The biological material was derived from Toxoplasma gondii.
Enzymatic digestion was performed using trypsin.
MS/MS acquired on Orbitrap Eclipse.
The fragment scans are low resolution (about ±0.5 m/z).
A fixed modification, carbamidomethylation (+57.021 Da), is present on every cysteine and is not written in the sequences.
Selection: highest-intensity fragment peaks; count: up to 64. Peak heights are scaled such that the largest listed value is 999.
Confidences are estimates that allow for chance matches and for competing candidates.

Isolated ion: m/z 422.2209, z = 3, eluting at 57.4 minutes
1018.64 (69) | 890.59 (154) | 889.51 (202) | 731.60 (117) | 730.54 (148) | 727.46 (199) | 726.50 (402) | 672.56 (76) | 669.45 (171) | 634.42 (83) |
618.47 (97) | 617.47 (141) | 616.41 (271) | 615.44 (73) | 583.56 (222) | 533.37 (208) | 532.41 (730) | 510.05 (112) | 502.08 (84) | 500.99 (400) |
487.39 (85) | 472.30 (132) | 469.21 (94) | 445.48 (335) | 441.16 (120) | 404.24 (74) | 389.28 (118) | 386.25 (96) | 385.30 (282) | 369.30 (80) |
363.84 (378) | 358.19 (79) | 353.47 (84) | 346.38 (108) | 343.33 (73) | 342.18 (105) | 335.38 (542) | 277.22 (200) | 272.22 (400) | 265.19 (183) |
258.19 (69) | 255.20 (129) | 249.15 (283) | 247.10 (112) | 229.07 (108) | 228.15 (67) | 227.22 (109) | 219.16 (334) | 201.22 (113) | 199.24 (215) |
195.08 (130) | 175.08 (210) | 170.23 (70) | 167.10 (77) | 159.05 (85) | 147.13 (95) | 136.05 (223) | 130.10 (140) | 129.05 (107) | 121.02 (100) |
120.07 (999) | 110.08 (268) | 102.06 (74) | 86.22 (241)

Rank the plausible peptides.
VFEYGHFLPR
Chance of being right: 99%
Next best: nothing close

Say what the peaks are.
| m/z | ion |
|---|---|
| 175.08 | y1 +R |
| 272.22 | y2 +P |
| 385.30 | y3 +L |
| 532.41 | y4 +F |
| 669.45 | y5 +H |
| 335.38 | y5++ |
| 726.50 | y6 +G |
| 363.84 | y6++ |
| 889.51 | y7 +Y |
| 445.48 | y7++ |
| 1018.64 | y8 +E |
| 510.05 | y8++ |
| 583.56 | y9++ +F |
| 247.10 | b2 +VF |
| 255.20 | y2-NH3 |
| 500.99 | y8-H2O++ |
| 219.16 | a2 |
| 86.22 | imm. L/I |
| 110.08 | imm. H |
| 120.07 | imm. F |
| 136.05 | imm. Y |
| 386.25 | y3 isotope |
| 533.37 | y4 isotope |
| 727.46 | y6 isotope |

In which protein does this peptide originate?
Alpha-1,3/1,6-mannosyltransferase ALG2 (TGME49_227790, S8F176), residues 109 to 118.

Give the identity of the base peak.
m/z 120.07, ion imm. F, the immonium ion of phenylalanine.